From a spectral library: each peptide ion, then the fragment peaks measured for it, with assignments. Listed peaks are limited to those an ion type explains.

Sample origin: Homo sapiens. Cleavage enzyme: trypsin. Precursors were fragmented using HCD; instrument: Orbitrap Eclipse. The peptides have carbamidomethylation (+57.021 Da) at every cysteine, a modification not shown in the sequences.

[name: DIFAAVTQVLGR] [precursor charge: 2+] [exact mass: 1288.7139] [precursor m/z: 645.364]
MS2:
120.080/56.19 "F immonium"
175.119/20.56 "y1"
201.124/88.08 "a2"
219.115/27.23 "int. FA"
229.119/57.54 "b2"
230.117/14.66 "int. TQ"
232.142/34.04 "y2"
290.151/14.37 "int. FAA"
345.226/14.66 "y3"
376.191/32.84 "b3"
444.300/14.65 "y4"
447.233/21.63 "b4"
518.278/17.54 "b5"
572.360/25.62 "y5"
673.409/82.06 "y6"
772.477/82.01 "y7"
843.518/100.00 "y8"
914.557/74.79 "y9"
1061.617/42.32 "y10"
$$$$
Confidence: 0.99

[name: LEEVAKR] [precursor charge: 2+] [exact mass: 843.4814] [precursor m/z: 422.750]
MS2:
158.092/4.45 "y1-NH3"
175.119/43.09 "y1"
200.139/8.31 "int. AK"
215.139/55.08 "a2"
231.098/4.27 "int. EE-CO"
241.082/3.22 "int. EE-H2O"
243.134/31.05 "b2"
259.093/6.99 "int. EE"
286.187/7.48 "y2-NH3"
292.680/10.15 "y5-H2O++"
301.686/2.88 "y5++"
303.213/6.45 "y2"
366.207/6.46 "y6++"
372.177/5.88 "b3"
374.251/28.03 "y3"
456.290/3.49 "y4-NH3"
473.319/34.96 "y4"
584.349/9.64 "y5-H2O"
585.339/6.61 "y5-NH3"
602.360/100.00 "y5"
713.390/8.41 "y6-H2O"
714.384/5.58 "y6-NH3"
731.400/56.25 "y6"
$$$$
Confidence: 0.99

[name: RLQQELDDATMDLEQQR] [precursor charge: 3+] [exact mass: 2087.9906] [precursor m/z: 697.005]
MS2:
175.118/17.43 "y1"
303.178/12.74 "y2"
328.181/7.53 "b5++"
348.123/8.14 "int. TMD"
398.251/21.11 "b3"
431.237/31.71 "y3"
499.750/10.90 "b8++"
526.307/19.36 "b4"
560.281/47.85 "y4"
576.789/7.31 "b10-H2O++"
585.792/12.03 "b10++"
627.354/9.76 "a5"
638.330/8.19 "b5-NH3"
655.353/57.62 "b5"
673.362/50.73 "y5"
690.998/11.29 "precursor-H2O+++"
768.438/22.58 "b6"
788.389/100.00 "y6"
883.464/27.69 "b7"
919.431/57.37 "y7"
998.490/73.83 "b8"
1020.477/32.86 "y8"
1069.523/44.80 "b9"
1152.559/27.91 "b10-H2O"
1170.574/22.74 "b10"
1416.639/11.25 "b12"
$$$$
Confidence: 0.99

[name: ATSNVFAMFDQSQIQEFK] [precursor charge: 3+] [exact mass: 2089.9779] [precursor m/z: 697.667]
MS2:
120.080/100.00 "F immonium"
145.097/20.64 "a2"
147.112/21.01 "y1"
173.092/24.56 "b2"
202.082/27.20 "int. SN"
216.097/16.54 "int. QS"
244.094/16.32 "int. DQ"
294.183/52.10 "y2"
301.153/14.79 "int. SNV"
374.175/13.88 "b4"
405.210/36.82 "y3-H2O"
423.225/25.15 "y3"
473.239/37.52 "b5"
533.272/17.91 "y4-H2O"
534.266/29.98 "y4-NH3"
551.286/48.63 "y4"
620.307/20.18 "b6"
664.375/62.01 "y5"
673.344/19.84 "b7-H2O"
674.316/16.59 "b7-NH3"
691.352/25.05 "b7"
775.400/15.53 "y6-NH3"
792.417/27.34 "y6"
822.384/20.23 "b8"
879.461/78.37 "y7"
990.499/35.06 "y8-NH3"
1007.530/23.95 "y8"
1122.549/47.51 "y9"
1269.632/25.76 "y10"
$$$$
Confidence: 0.99